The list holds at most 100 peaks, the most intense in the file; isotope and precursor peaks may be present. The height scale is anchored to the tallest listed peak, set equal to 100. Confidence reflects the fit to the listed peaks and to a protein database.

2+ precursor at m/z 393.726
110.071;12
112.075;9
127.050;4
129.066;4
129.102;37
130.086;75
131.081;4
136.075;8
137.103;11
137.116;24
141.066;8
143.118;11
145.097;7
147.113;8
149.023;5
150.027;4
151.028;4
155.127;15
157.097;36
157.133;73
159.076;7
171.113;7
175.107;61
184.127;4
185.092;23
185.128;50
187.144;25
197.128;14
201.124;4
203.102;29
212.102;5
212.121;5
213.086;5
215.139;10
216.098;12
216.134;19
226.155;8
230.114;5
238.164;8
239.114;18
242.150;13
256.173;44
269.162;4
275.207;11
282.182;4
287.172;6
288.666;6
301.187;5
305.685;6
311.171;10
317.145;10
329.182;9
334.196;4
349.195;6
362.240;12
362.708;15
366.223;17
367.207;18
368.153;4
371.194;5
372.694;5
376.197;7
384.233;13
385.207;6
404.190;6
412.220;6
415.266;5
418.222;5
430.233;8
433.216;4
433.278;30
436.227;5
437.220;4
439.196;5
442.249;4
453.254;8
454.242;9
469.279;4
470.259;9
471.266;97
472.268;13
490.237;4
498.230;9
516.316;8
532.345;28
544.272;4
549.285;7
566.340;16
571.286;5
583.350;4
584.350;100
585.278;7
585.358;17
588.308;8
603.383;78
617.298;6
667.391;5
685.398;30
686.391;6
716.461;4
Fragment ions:
137.116,y_1-H2O
155.127,y_1
175.107,a_2
185.092,b_2-H2O
203.102,b_2
238.164,y_2-H2O
256.173,y_2
311.171,int. LSQ-H2O
317.145,int. SQT
329.182,int. LSQ
334.196,y_6-H2O(2+)
366.223,y_3-H2O
367.207,y_3-NH3
384.233,y_3
430.233,int. TLSQ
453.254,y_4-H2O
454.242,y_4-NH3
471.266,y_4
472.268,y_4 iso1
566.340,y_5-H2O
584.350,y_5
585.358,y_5 iso1
667.391,y_6-H2O
685.398,y_6
Best candidate: TTLSQTK[+8.0142] - confident
Mods: a heavy SILAC label on K7 | Elemental formula: C26[13C]6H59N7[15N]2O13 | Explained intensity: 39% | Bonds covered: 6 of 6 | Organism: Homo sapiens

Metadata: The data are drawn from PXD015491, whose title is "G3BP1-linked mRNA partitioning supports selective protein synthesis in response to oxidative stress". Sample origin: Homo sapiens. Experimental condition: strain: PC-3; material: cells; extract: streptavidin pull-down of APEX-biotinylated proteins; silac mix: light empty-vector APEX control and heavy APEX-G3BP1. Digestion enzyme: trypsin. MS2 spectra: HCD, acquired on Orbitrap Fusion Lumos.